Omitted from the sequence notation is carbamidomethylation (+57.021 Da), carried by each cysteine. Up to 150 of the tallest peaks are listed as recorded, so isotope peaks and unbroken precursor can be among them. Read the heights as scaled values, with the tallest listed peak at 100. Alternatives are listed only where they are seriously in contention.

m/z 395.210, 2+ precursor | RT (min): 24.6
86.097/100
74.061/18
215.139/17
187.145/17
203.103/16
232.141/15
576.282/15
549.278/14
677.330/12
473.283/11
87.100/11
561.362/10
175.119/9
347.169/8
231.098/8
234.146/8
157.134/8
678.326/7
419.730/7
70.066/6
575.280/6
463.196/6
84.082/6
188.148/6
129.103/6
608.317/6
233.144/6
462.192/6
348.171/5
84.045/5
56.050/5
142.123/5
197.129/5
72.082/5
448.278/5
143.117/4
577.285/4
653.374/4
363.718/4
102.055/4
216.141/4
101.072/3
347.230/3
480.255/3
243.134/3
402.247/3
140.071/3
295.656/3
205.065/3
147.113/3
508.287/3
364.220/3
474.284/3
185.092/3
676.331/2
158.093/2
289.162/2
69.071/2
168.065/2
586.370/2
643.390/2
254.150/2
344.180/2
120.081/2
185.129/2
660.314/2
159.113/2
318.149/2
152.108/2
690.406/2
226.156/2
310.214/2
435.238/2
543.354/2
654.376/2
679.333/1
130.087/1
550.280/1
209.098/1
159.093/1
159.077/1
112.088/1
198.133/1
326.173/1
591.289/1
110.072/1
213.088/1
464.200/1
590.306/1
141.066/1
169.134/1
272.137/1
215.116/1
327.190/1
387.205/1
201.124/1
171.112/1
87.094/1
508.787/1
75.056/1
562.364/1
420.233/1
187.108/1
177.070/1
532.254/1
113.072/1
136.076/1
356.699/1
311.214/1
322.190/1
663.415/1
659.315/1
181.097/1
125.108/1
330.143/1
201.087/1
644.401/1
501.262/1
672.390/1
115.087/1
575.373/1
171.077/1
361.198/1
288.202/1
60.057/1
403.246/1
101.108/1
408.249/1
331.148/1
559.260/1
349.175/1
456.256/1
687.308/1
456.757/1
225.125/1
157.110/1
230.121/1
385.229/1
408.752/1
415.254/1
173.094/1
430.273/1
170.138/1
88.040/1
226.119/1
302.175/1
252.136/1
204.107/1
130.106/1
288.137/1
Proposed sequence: ITLDDGR
Match probability: 0.99
Modified residues: none
Molecular formula: C32H56N10O13
Theoretical neutral mass: 788.4028 Da
Share of listed intensity explained: 43%
Bonds covered: 6 of 6
Measured neutral mass: 788.405 Da
Order not fixed by the main ion series: none
Peak identities:
74.061,imm. T
86.097,imm. L/I
87.100,imm. L/I isotope
88.040,imm. D
112.088,imm. R-NH3
157.110,y1-H2O+
158.093,y1-NH3+
175.119,y1+
187.145,a2+
188.148,a2+ isotope
197.129,b2-H2O+
198.133,b2-H2O+ isotope
215.116,y2-NH3+
215.139,b2+
216.141,b2+ isotope
232.141,y2+
233.144,y2+ isotope
310.214,b3-H2O+
311.214,b3-H2O+ isotope
330.143,y3-NH3+
347.169,y3+
462.192,y4+
575.280,y5+
676.331,y6+

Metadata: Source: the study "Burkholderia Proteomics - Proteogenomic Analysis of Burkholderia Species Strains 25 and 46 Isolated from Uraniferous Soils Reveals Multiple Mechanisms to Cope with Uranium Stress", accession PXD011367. Sample: Burkholderia sp. H5.7(2011). Recorded for this sample: strain: SRS-46; genome: SAMN08567954; material: cells; treatment: untreated (no uranium); dose: 0 µM uranium; time: 1 day; medium: 4 M medium with 0.04% yeast extract. Proteins were subjected to digestion with trypsin. Note that the instrument was Q Exactive.